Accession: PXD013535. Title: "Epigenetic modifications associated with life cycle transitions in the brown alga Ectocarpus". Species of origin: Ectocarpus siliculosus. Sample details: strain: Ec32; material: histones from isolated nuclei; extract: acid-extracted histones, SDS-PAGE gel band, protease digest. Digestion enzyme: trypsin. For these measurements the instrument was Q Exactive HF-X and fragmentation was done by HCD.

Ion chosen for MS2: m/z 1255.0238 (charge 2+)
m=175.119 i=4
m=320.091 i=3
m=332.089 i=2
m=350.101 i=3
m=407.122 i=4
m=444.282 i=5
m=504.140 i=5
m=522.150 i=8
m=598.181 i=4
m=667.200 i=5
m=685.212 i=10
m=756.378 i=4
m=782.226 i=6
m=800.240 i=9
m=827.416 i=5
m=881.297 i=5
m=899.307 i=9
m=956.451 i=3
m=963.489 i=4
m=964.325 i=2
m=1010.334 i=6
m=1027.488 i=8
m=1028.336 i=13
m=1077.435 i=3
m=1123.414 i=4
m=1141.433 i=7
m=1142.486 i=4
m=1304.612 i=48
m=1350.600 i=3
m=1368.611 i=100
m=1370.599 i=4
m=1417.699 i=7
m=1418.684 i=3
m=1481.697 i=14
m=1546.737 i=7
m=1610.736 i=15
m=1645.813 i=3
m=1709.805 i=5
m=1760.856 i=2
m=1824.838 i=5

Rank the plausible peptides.
1. DSM(+15.99)GDYDVEIPEDAEAGM(+15.99)YTIR [almost certain, 99%]

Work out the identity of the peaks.
y12 at 1368.611 | y12-CH4SO at 1304.612 | y14 at 1610.736 | y13 at 1481.697 | b6 at 685.212 | b8 at 899.307 | b7 at 800.240 | b5 at 522.150 | y9 at 1027.488 | y14-CH4SO at 1546.737 | y13-CH4SO at 1417.699 | b10 at 1141.433 | b9-H2O at 1010.334 | b7-H2O at 782.226 | b8-H2O at 881.297 | b6-H2O at 667.200 | y7 at 827.416 | b5-H2O at 504.140 | y15 at 1709.805 | y16 at 1824.838 | y6 at 756.378 | b4 at 407.122 | y9-CH4SO at 963.489 | b10-H2O at 1123.414 | y1 at 175.119 | y12-H2O at 1350.600 | internal M(+15.99)GD at 320.091 | b3 at 350.101 | y15-CH4SO at 1645.813 | y8 at 956.451 | b10-CH4SO at 1077.435 | b3-H2O at 332.089

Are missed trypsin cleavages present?
Zero.